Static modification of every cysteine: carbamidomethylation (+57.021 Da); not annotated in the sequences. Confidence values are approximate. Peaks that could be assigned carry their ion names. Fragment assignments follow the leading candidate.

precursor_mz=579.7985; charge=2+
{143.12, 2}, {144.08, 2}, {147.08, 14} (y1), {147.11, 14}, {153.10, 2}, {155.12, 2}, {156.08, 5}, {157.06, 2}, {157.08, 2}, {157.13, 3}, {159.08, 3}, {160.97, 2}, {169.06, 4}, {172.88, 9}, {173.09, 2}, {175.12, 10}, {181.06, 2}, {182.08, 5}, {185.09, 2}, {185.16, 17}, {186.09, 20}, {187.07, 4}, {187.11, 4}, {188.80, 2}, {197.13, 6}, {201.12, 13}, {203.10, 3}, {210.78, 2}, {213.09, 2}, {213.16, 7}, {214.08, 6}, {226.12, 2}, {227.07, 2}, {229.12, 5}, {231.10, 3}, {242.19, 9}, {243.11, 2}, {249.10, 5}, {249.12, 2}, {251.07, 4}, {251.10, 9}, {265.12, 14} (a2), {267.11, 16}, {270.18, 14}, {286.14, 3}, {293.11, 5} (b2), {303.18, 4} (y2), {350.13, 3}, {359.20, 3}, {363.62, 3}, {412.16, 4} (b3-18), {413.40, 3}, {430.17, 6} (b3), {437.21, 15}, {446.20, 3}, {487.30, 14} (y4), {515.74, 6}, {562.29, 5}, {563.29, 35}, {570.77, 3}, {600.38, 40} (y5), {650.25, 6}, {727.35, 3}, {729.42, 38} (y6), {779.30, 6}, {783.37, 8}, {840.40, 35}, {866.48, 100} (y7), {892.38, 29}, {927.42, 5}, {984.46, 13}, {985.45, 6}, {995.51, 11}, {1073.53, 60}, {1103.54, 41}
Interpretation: YEHELALRQ
Posterior probability: 0.99
Alternatives: none
Mods: none; Formula: C51H79N15O16; Monoisotopic mass: 1157.5829 Da; Explained intensity: 31%; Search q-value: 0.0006; Source protein: Keratin, type I cytoskeletal 16 (KRT16, P08779); Protein's organism: Homo sapiens; Measured neutral mass: 1157.582 Da; Residues the ladder does not order: Y1-E2, A6-L7

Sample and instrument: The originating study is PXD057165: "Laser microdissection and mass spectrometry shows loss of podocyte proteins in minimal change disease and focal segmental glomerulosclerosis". The analysed material came from Homo sapiens. Sample conditions: material: kidney glomeruli (laser-microdissected, FFPE biopsy); clinical group: control (time zero kidney transplant). The proteins underwent trypsin digestion. The mass spectrometer was Q Exactive.